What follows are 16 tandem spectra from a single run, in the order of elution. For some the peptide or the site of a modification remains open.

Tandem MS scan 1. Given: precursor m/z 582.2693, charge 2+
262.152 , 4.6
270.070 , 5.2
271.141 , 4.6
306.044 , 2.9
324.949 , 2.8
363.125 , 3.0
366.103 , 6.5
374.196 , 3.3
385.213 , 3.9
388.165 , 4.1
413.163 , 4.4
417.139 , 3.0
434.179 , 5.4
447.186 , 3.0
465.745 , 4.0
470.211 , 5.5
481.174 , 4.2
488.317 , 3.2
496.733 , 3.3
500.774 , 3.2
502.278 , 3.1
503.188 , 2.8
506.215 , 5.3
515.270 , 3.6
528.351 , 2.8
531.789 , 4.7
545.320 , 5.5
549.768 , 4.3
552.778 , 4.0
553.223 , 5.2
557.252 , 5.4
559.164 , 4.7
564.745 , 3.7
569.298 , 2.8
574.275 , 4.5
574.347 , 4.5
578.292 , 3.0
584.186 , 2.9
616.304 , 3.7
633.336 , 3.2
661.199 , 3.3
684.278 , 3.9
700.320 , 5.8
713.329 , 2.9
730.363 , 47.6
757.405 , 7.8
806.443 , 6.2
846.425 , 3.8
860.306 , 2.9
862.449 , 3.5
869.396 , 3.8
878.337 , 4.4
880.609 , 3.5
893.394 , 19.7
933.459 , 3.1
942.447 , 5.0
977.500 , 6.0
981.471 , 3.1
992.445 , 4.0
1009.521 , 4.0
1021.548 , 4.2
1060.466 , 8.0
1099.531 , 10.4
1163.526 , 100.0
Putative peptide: NGVM(diox)PSHFSR
Probability: 35%
Other candidates: none of these 65%
Peak annotations: y2 at 262.15 | b3 at 271.14 | b4-NH3 at 417.14 | b4 at 434.18 | y8++ at 496.73 | y6-NH3 at 713.33 | y6 at 730.36 | y7 at 893.39 | y8 at 992.45 | parent at 1163.53

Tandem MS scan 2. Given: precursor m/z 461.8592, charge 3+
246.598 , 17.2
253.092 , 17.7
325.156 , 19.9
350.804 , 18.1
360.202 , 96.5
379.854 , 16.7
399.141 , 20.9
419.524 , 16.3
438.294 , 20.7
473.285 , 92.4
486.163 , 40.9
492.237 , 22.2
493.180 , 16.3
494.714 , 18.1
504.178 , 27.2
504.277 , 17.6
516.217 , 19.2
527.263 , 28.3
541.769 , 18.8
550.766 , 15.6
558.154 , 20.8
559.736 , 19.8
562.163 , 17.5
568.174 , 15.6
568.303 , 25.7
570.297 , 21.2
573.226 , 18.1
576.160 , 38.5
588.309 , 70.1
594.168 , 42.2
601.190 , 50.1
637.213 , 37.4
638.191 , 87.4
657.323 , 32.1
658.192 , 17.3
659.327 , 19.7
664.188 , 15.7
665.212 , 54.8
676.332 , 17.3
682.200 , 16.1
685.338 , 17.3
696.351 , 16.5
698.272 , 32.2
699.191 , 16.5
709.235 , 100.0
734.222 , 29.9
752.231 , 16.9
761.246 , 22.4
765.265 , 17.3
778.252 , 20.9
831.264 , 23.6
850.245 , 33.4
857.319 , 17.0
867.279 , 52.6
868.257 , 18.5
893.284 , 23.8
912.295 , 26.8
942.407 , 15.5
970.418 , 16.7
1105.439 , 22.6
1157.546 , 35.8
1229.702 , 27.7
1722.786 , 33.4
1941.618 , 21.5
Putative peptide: TENPGDASDLQGR with an aluminium ion in place of three protons (+23.958 Da) (unlocalised)
Probability: 40%
Other candidates: none of these 60%
Peak annotations: y3 at 360.20 | y4 at 473.29 | y5-H2O at 570.30 | y5 at 588.31 | b6 at 638.19 | y6-H2O at 657.32 | b7 at 709.24 | b8-H2O at 778.25 | b9-H2O at 893.28

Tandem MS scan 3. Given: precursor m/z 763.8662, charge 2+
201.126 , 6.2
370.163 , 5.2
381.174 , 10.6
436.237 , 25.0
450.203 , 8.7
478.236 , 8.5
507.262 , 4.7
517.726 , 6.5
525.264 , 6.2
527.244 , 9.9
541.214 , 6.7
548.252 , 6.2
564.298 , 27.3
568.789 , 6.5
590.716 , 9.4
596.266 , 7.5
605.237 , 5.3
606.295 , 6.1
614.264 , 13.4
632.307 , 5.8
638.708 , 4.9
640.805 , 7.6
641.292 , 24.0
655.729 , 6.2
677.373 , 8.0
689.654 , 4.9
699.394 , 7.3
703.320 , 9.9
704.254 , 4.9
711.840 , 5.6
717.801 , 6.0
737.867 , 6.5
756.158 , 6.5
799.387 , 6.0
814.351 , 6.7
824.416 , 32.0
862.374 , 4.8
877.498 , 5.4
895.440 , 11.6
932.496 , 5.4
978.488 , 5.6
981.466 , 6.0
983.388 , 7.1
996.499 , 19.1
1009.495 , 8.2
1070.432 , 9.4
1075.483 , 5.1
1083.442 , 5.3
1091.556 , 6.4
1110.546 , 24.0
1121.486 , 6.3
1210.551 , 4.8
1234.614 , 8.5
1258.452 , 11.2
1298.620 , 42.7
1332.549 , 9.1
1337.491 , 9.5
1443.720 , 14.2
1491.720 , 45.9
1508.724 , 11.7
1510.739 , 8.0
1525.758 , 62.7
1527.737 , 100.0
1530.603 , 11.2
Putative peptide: EVSTNTAM(ox)IQTSKT
Probability: 99%
Peak annotations: a2 at 201.13 | y4 at 436.24 | y5 at 564.30 | y11++ at 606.30 | b6-H2O at 614.26 | y12-H2O++ at 640.81 | y12-NH3++ at 641.29 | y6 at 677.37 | b7 at 703.32 | y7 at 824.42 | y8 at 895.44 | y9-CH4SO at 932.50 | y9-H2O at 978.49 | y9 at 996.50 | y10 at 1110.55 | y12-CH4SO at 1234.61 | y12 at 1298.62

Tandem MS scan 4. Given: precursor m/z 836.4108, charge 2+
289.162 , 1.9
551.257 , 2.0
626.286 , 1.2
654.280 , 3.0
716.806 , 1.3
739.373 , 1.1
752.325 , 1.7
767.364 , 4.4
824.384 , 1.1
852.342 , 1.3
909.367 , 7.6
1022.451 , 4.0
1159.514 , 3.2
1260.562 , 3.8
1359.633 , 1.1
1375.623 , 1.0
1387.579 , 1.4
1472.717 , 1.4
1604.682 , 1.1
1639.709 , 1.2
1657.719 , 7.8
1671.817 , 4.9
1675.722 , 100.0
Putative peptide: AQLGGPEAAKSDETAAK(fo)
Probability: 25%
Other candidates: AQLGGPEAAK(fo)SDETAAK 10%; none of these 65%
Peak annotations under the best match: y14 at 1359.63 | y15 at 1472.72 | parent at 1671.82

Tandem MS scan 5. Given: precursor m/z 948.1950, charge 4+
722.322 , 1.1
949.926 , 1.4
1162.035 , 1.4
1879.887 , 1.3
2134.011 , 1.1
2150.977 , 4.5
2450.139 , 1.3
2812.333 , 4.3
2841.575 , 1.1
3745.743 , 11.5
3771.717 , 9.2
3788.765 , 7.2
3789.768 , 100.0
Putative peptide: GTEIHGQGRSQTSQAVTGGHTQIQAGSHTETVEQDR via the M+1 peak
Probability: 10%
Other candidates: GTEIHGQGRSQTSQAVTGGHTQ(deam)IQAGSHTETVEQDR 10%; GTEIHGQGRSQTSQAVTGGHTQIQAGSHTETVEQ(deam)DR 10%; GTEIHGQGRSQTSQAVTGGHTQIQ(deam)AGSHTETVEQDR 10%; none of these 60%
Peak annotations under the best match: y20-H2O at 2134.01 | y23 at 2450.14 | b28 at 2812.33

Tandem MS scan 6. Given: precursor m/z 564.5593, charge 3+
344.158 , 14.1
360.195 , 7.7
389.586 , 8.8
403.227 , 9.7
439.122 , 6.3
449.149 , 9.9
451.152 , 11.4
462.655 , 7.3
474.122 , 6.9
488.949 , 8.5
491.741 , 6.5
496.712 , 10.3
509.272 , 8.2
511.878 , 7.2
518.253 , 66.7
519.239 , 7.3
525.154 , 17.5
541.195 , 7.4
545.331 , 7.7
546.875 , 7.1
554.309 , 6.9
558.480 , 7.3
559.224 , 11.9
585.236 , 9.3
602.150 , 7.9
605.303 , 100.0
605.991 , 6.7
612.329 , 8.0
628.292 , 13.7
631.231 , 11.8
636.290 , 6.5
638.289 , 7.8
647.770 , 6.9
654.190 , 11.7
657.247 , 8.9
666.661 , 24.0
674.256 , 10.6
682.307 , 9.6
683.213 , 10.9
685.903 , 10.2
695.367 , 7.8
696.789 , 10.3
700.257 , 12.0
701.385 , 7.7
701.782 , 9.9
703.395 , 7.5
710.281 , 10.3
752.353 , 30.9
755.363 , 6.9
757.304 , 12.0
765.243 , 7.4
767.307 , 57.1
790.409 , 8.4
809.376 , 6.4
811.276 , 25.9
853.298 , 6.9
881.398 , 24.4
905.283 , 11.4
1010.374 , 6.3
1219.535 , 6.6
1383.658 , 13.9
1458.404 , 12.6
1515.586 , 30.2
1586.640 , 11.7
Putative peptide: SANAEDAQEFSDVER and an aluminium ion in place of three protons (+23.958 Da), position not fixed by the fragments
Probability: 90%
Peak annotations: b4 at 344.16 | y3 at 403.23 | y8-NH3++ at 496.71 | y4 at 518.25 | b7 at 683.21 | y12++ at 710.28 | y6 at 752.35 | y13++ at 767.31 | b8 at 811.28 | y7 at 881.40 | y13-H2O at 1515.59 | y14-H2O at 1586.64

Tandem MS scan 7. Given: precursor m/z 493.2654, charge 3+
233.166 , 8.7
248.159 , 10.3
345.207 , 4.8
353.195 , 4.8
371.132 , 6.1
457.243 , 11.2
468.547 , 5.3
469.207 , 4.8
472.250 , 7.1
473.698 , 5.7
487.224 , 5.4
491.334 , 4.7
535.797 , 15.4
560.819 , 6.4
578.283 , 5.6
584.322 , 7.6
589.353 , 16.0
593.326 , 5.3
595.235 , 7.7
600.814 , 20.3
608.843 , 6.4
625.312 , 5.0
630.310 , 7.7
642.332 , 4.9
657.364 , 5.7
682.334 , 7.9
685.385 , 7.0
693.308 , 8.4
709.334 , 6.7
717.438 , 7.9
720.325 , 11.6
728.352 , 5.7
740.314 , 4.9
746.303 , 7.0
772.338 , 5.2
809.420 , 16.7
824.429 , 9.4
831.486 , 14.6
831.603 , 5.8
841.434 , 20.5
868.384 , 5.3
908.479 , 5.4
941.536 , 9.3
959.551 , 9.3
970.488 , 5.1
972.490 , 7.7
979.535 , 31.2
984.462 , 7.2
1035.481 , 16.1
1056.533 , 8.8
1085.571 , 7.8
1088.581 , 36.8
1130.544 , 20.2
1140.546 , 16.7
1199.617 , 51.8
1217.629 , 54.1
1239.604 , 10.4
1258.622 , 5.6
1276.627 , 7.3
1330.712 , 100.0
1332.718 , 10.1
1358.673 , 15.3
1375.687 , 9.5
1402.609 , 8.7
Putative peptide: FLEQ(deam)QNKVLETK
Probability: 95%
Peak annotations: a2 at 233.17 | y2 at 248.16 | y9-H2O++ at 535.80 | y5 at 589.35 | y10-NH3++ at 600.81 | y6 at 717.44 | y7 at 831.49 | y8-H2O at 941.54 | y8 at 959.55 | b8-H2O at 970.49 | y9 at 1088.58 | y10-H2O at 1199.62 | y10 at 1217.63 | y11 at 1330.71

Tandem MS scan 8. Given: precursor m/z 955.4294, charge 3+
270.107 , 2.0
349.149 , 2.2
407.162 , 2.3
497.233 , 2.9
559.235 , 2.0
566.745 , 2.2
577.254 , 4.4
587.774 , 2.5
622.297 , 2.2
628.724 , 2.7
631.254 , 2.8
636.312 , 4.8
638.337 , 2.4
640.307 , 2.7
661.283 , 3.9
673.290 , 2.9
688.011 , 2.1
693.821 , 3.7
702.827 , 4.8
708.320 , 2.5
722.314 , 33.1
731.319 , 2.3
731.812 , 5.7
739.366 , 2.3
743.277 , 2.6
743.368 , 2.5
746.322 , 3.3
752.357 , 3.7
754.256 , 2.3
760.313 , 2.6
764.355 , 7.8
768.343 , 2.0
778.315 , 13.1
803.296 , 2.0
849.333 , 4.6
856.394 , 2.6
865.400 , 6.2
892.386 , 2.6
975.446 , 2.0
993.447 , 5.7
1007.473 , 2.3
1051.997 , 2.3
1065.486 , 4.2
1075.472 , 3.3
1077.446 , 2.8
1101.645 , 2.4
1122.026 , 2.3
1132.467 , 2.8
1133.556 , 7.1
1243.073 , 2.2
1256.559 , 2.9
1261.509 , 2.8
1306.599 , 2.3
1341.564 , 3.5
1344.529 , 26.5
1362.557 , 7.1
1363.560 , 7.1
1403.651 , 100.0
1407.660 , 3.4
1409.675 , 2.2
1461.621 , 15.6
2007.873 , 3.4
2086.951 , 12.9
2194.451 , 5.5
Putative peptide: W(ox)M(ox)QVSNPEAGETVPGGQAQTGASTESGR
Probability: 35%
Other candidates: none of these 65%
Peak annotations: y10++ at 497.23 | b4-H2O at 559.24 | b4 at 577.25 | y12-H2O++ at 587.77 | y15-NH3++ at 693.82 | b6-H2O at 760.31 | y8 at 764.36 | b6 at 778.32 | y9 at 865.40 | y10-H2O at 975.45 | y10 at 993.45 | b10 at 1132.47 | b11 at 1261.51 | y14 at 1306.60 | b12-H2O at 1344.53 | b12 at 1362.56 | b12 isotope at 1363.56 | y15 at 1403.65 | b13 at 1461.62 | y22 at 2086.95

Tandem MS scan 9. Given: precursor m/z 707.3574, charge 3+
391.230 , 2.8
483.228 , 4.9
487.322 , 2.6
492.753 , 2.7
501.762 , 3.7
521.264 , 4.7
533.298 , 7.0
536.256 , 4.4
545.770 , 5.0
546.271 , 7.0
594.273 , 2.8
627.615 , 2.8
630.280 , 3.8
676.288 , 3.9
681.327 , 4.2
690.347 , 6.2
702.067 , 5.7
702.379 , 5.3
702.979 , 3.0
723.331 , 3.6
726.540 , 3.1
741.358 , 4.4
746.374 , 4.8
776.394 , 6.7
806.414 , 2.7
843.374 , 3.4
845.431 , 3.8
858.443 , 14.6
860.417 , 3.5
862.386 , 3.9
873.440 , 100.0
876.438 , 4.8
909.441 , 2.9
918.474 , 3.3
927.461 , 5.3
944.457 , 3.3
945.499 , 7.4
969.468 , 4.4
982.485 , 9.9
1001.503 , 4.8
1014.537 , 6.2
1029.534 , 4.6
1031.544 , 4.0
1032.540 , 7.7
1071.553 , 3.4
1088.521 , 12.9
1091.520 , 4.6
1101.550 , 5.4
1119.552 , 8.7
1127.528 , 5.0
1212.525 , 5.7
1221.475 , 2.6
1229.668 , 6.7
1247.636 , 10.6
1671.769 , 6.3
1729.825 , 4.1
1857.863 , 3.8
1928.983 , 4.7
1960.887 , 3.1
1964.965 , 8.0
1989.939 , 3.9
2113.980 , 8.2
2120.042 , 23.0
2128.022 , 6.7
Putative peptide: GVFTKPIDSSSQPQQQ(deam)FPK
Probability: 35%
Other candidates: GVFTKPIDSSSQPQ(deam)QQFPK 35%; GVFTKPIDSSSQPQQ(deam)QFPK 30%
Peak annotations under the best match: y3 at 391.23 | b5 at 533.30 | y9-NH3++ at 536.26 | internal PQQQ(deam)F at 630.28 | y6 at 776.39 | y15++ at 858.44 | y7 at 873.44 | b9 at 945.50 | y17++ at 982.49 | y8 at 1001.50 | b10-H2O at 1014.54 | b10 at 1032.54 | y9 at 1088.52 | b11-H2O at 1101.55 | b11 at 1119.55 | b12 at 1247.64 | b16 at 1729.83 | parent at 2120.04

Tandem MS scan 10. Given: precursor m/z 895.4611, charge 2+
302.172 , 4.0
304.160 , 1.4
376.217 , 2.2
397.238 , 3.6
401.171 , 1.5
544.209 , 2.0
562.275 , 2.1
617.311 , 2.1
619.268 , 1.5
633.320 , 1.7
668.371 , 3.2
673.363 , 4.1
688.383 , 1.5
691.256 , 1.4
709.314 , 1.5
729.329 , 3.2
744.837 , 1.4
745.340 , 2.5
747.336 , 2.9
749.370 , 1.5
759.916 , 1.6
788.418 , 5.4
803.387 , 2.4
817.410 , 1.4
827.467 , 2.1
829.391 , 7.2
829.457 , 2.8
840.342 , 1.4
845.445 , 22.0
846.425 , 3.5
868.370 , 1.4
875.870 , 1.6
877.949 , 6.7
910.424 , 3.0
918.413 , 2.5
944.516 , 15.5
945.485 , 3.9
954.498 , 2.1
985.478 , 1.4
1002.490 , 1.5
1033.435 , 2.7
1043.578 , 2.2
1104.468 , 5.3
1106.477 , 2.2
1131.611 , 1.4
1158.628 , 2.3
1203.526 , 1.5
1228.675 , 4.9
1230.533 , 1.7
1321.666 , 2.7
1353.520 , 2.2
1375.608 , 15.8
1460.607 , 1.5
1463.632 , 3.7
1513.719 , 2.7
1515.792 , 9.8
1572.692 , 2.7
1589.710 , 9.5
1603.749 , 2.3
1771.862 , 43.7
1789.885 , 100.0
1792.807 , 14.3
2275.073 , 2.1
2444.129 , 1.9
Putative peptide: QFASQANVVGPW(ox)IQTK
Probability: 35%
Other candidates: none of these 65%
Peak annotations: y3 at 376.22 | y5-H2O at 673.36 | b7-H2O at 729.33 | b7 at 747.34 | y14-NH3++ at 749.37 | y6 at 788.42 | b8-NH3 at 829.39 | y7 at 845.45 | y8 at 944.52 | b9 at 945.49 | b10-NH3 at 985.48 | b10 at 1002.49 | y9 at 1043.58 | y11 at 1228.68

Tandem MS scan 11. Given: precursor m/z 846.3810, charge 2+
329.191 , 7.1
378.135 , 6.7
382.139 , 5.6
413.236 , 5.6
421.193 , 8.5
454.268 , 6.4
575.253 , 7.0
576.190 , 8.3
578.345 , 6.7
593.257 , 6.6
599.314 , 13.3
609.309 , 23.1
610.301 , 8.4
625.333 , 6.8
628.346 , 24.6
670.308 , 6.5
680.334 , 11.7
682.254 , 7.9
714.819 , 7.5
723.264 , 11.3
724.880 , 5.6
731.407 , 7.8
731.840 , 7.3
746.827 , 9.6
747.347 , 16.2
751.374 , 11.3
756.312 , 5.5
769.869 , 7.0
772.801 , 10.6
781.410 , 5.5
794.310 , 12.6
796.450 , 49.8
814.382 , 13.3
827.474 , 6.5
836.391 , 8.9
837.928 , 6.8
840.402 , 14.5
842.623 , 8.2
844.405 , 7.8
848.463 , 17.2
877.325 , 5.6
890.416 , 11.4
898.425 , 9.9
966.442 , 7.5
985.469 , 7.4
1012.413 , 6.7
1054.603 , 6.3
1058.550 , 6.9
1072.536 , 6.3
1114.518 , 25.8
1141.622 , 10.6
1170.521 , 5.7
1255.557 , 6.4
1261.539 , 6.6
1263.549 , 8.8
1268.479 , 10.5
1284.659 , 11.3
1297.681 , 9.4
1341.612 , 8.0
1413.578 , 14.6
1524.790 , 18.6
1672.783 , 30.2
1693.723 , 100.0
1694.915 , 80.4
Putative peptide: SITEM(ox)ESFAATADFR
Probability: 90%
Peak annotations: y5 at 609.31 | y6 at 680.33 | y7 at 751.37 | b7 at 794.31 | parent-CH4SO++ at 814.38 | y8 at 898.43 | y9 at 985.47 | b9 at 1012.41 | y10 at 1114.52 | b12 at 1255.56 | y11 at 1261.54

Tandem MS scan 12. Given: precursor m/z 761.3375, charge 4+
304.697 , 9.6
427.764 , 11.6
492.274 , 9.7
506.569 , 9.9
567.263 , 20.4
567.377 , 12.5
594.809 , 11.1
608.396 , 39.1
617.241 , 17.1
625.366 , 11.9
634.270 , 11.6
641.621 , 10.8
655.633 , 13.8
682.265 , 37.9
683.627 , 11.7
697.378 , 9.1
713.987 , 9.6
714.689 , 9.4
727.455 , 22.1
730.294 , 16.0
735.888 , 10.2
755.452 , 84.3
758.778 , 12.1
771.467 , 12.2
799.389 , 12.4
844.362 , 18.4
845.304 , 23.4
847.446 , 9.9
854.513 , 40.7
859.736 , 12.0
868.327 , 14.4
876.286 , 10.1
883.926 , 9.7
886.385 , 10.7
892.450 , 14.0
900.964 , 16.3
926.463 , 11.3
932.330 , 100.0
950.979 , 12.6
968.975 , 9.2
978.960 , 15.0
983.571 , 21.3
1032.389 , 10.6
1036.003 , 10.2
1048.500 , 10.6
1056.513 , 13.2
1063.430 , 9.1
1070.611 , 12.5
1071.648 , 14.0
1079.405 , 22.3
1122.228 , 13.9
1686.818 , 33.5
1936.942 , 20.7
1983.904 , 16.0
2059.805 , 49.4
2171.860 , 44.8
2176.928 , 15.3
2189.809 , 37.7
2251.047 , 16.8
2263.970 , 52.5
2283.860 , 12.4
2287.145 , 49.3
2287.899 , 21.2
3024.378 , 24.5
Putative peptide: RPIIQFVESGDDKNSNYFSM(diox)DSM(ox)EGK
Probability: 40%
Other candidates: none of these 60%
Peak annotations: b5++ at 304.70 | b7++ at 427.76 | b5 at 608.40 | y6 at 682.27 | y19+++ at 730.29 | b6 at 755.45 | y7 at 845.30 | b7 at 854.51 | b16-NH3++ at 892.45 | b16++ at 900.96 | y8 at 932.33 | b8 at 983.57 | b9 at 1070.61 | y9 at 1079.41 | b15 at 1686.82 | y18 at 2059.81 | y20 at 2287.90

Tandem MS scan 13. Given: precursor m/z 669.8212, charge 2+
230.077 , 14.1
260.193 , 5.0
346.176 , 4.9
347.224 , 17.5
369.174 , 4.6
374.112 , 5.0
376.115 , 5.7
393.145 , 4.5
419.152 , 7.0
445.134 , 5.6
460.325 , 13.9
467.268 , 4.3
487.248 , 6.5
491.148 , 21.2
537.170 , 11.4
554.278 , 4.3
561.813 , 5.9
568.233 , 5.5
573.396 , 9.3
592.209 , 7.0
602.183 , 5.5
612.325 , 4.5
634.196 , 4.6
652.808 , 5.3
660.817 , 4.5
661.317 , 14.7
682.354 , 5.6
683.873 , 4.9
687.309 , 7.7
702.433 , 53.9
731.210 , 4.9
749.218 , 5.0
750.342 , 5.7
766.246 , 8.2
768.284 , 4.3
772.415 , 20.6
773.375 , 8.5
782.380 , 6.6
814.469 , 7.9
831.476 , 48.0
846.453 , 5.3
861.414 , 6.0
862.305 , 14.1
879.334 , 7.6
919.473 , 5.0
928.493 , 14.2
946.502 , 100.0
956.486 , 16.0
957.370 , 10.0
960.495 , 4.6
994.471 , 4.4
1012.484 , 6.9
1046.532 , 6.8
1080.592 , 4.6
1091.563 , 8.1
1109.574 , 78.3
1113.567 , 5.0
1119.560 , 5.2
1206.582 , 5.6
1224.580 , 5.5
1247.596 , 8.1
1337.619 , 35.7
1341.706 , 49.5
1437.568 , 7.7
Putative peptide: NN(deam)YDEEIISLK
Probability: 65%
Other candidates: N(deam)NYDEEIISLK 35%
Peak annotations under the best match: b2 at 230.08 | y2 at 260.19 | y3 at 347.22 | b3-NH3 at 376.12 | b3 at 393.15 | b4-NH3 at 491.15 | y5 at 573.40 | parent-H2O++ at 660.82 | parent-NH3++ at 661.32 | y6 at 702.43 | b6-NH3 at 749.22 | b6 at 766.25 | y7-NH3 at 814.47 | y7 at 831.48 | b7-NH3 at 862.31 | b7 at 879.33 | y8-H2O at 928.49 | y8 at 946.50 | y9-H2O at 1091.56 | y9 at 1109.57 | y10-H2O at 1206.58 | y10 at 1224.58

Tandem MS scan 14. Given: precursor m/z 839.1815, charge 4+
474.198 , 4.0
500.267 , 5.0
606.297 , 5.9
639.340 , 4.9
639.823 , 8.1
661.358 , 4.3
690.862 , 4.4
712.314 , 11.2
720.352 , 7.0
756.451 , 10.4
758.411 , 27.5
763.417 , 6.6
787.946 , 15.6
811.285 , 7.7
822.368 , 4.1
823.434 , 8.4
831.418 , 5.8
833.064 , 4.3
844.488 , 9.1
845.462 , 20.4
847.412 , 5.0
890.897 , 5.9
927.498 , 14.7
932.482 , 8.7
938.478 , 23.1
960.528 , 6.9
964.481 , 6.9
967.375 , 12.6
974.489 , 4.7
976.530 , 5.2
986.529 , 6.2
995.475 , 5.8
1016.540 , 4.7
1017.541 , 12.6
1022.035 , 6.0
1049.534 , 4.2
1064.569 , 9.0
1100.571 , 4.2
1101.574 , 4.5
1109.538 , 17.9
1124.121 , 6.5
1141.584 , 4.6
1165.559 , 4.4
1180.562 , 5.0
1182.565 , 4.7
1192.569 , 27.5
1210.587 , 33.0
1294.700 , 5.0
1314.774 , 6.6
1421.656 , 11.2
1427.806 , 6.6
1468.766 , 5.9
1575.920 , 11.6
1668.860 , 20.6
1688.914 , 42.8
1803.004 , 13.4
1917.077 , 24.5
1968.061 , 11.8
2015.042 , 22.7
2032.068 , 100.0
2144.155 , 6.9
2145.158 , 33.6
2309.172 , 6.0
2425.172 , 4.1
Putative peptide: IITHPNFNGNTLDNDIM(ox)LIK(fo)LSSPATLNSR
Probability: 25%
Other candidates: none of these 75%
Peak annotations: y6 at 661.36 | y7 at 758.41 | y14++ at 787.95 | b7 at 823.43 | y15++ at 844.49 | y8 at 845.46 | y9 at 932.48 | b9-H2O at 976.53 | y18++ at 1016.54 | y19-NH3++ at 1064.57 | b11-NH3 at 1192.57 | y12 at 1314.77 | y13 at 1427.81 | y16 at 1803.00 | y17 at 1917.08 | y18-CH4SO at 1968.06 | y18-NH3 at 2015.04 | y18 at 2032.07 | y19 at 2145.16 | b20 at 2309.17

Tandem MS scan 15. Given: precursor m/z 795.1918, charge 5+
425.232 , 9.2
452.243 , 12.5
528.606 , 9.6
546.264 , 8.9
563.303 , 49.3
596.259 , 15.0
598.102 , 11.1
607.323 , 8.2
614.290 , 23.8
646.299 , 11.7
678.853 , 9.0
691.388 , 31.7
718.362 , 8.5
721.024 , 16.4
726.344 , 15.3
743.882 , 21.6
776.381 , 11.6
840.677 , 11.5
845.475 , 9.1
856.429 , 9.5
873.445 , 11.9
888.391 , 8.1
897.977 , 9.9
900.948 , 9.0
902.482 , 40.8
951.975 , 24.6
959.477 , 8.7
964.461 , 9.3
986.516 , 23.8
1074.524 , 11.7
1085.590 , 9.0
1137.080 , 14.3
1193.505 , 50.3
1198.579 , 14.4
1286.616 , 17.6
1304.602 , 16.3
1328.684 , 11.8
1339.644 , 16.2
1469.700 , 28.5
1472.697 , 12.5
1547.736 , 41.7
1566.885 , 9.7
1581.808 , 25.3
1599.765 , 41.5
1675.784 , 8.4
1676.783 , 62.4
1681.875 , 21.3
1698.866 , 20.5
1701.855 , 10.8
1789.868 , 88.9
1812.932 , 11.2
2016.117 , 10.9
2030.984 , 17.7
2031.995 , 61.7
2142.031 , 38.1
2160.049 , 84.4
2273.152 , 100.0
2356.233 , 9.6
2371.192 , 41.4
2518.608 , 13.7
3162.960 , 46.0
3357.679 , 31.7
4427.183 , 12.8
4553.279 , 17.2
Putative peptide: QELNEPPKQSTSFLVLQEILESEEKGDPNKPSGFR via the M+1 peak
Probability: 90%
Peak annotations: y5-NH3 at 546.26 | b5-H2O at 596.26 | y6 at 691.39 | b16-NH3++ at 897.98 | y8 at 902.48 | y17++ at 951.98 | y10 at 1074.52 | y20++ at 1137.08 | b12 at 1339.64 | b13-NH3 at 1469.70 | y14 at 1547.74 | b14-H2O at 1581.81 | y15 at 1676.78 | b15 at 1698.87 | y16 at 1789.87 | y18 at 2032.00 | y19-H2O at 2142.03 | y19 at 2160.05 | y20 at 2273.15 | y30 at 3357.68

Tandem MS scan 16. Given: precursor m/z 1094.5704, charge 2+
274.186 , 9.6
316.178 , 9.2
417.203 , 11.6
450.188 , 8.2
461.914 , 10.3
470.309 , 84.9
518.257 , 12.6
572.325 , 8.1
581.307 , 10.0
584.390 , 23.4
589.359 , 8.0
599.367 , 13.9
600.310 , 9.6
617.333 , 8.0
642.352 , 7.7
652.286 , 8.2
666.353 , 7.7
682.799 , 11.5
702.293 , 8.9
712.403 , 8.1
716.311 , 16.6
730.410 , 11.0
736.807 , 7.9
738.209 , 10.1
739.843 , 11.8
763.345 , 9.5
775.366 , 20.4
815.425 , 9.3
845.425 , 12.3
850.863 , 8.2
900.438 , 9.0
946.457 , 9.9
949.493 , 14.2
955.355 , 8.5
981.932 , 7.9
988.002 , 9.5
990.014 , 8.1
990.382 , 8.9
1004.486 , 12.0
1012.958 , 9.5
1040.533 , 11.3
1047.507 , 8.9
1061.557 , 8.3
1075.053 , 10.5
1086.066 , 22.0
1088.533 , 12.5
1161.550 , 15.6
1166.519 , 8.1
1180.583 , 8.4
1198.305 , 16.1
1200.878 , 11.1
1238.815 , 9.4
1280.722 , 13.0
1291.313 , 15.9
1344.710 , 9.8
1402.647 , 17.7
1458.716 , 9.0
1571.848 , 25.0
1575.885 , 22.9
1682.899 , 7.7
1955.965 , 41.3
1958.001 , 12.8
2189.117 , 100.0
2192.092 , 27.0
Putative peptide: TLW(ox)TVLDAIDQM(ox)WLPVVR
Probability: 30%
Other candidates: TLW(ox)TVLDAIDQMW(ox)LPVVR 5%; none of these 65%
Peak annotations under the best match: y2 at 274.19 | y4 at 470.31 | b4 at 518.26 | b5 at 617.33 | b6-H2O at 712.40 | b6 at 730.41 | b7 at 845.43 | parent-NH3++ at 1086.07 | b12-NH3 at 1402.65 | y12 at 1458.72 | y13 at 1571.85

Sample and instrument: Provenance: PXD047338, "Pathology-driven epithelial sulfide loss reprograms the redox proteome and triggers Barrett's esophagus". The origin of the sample is Homo sapiens. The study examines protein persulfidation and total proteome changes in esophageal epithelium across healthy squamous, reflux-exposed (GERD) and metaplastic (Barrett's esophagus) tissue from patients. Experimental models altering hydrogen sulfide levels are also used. Experimental condition: material: esophageal biopsy. The digesting enzyme was trypsin. The peptides were measured on timsTOF Pro 2.